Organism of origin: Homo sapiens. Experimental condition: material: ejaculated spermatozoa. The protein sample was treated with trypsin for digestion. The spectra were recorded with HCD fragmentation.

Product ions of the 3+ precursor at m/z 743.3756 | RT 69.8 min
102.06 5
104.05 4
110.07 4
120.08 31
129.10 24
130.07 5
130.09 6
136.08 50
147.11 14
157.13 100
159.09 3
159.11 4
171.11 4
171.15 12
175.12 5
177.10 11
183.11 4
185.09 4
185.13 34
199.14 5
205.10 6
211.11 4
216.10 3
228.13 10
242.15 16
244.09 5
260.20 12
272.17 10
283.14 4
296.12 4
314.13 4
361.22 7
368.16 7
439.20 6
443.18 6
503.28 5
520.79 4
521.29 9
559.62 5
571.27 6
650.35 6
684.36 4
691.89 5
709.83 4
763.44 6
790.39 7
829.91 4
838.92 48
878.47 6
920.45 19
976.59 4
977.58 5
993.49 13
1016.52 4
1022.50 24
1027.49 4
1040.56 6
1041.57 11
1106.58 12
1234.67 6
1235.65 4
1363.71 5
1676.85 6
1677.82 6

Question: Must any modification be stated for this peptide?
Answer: The answer is no.

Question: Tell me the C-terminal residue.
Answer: Lysine (K).

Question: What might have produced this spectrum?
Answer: AIGFYPSEEKIDDIFNEIK
Assignment confidence: very strong, 99%

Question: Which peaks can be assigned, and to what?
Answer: 157.13 -> a_2, 136.08 -> imm Y, 838.92 -> y_14++, 185.13 -> b_2, 120.08 -> imm F, 129.10 -> y_1-H2O, 1022.50 -> y_17++, 920.45 -> b_16++, 242.15 -> b_3, 147.11 -> y_1, 993.49 -> y_8, 260.20 -> y_2, 1106.58 -> y_9, 177.10 -> internal GF-CO, 368.16 -> internal GFY, 790.39 -> y_13++, 1676.85 -> y_14, 443.18 -> internal PSEE, 650.35 -> y_5, 878.47 -> y_7, 205.10 -> internal GF, 763.44 -> y_6, 130.09 -> y_1-NH3, 1234.67 -> y_10, 102.06 -> imm E, 1363.71 -> y_11, 503.28 -> y_4, 244.09 -> internal NE, 829.91 -> y_14-H2O++, 296.12 -> internal PSE-H2O, 185.09 -> internal PS, 314.13 -> internal PSE, 171.11 -> internal IG, 684.36 -> internal PSEEKI, 216.10 -> internal NE-CO

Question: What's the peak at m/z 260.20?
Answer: m/z 260.20, ion y_2, the last 2 residues (IK), charge 1+.